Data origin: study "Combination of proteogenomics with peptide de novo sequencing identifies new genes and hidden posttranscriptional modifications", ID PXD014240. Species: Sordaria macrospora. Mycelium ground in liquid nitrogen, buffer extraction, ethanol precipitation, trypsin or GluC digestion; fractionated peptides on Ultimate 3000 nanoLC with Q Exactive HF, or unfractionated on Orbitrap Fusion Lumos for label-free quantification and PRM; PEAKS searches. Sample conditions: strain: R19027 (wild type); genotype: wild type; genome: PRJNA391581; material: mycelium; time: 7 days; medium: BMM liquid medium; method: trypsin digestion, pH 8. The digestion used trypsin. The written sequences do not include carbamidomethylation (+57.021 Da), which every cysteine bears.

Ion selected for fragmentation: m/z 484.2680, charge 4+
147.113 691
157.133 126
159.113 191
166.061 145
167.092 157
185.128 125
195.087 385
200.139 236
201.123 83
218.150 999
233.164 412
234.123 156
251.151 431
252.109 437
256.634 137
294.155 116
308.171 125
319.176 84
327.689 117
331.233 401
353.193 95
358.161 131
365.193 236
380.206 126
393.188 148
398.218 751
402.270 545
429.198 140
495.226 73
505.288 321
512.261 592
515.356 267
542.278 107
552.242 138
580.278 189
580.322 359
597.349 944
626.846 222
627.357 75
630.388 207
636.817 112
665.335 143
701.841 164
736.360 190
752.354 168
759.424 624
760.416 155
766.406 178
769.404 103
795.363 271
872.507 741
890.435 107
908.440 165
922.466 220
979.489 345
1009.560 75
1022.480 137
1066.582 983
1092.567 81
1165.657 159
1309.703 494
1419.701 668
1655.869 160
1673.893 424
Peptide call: FIHNLGSVGHIEDIAIAK (99%)
PTMs: none; Molecular formula: C88H140N24O25; Calculated monoisotopic mass: 1933.0421 Da; Explained intensity: 73%; Backbone bonds with an ion: 16 of 17
Assigned peaks:
147.113 691 y1
157.133 126 IA-CO internal
159.113 191 n/a
166.061 145 n/a
167.092 157 GH-CO internal
185.128 125 IA internal
195.087 385 GH internal
200.139 236 y2-H2O
201.123 83 y2-NH3
218.150 999 y2
233.164 412 a2
234.123 156 n/a
251.151 431 IH internal
252.109 437 HN internal
256.634 137 b4^2
294.155 116 VGH internal
308.171 125 GHI internal
319.176 84 n/a
327.689 117 n/a
331.233 401 y3
353.193 95 n/a
358.161 131 IED internal
365.193 236 IHN internal
380.206 126 b3-H2O
393.188 148 n/a
398.218 751 b3
402.270 545 y4
429.198 140 EDIA internal
495.226 73 n/a
505.288 321 y9^2
512.261 592 b4
515.356 267 y5
542.278 107 n/a
552.242 138 n/a
580.278 189 n/a
580.322 359 n/a
597.349 944 n/a
626.846 222 y12^2
627.357 75 n/a
630.388 207 y6
636.817 112 n/a
665.335 143 b6-NH3
701.841 164 b13-NH3^2
736.360 190 n/a
752.354 168 n/a
759.424 624 y7
760.416 155 y15-NH3^2
766.406 178 n/a
769.404 103 b7
795.363 271 n/a
872.507 741 y8
890.435 107 n/a
908.440 165 n/a
922.466 220 n/a
979.489 345 n/a
1009.560 75 y9
1022.480 137 n/a
1066.582 983 y10
1092.567 81 n/a
1165.657 159 y11
1309.703 494 y13
1419.701 668 b13
1655.869 160 y16-H2O
1673.893 424 y16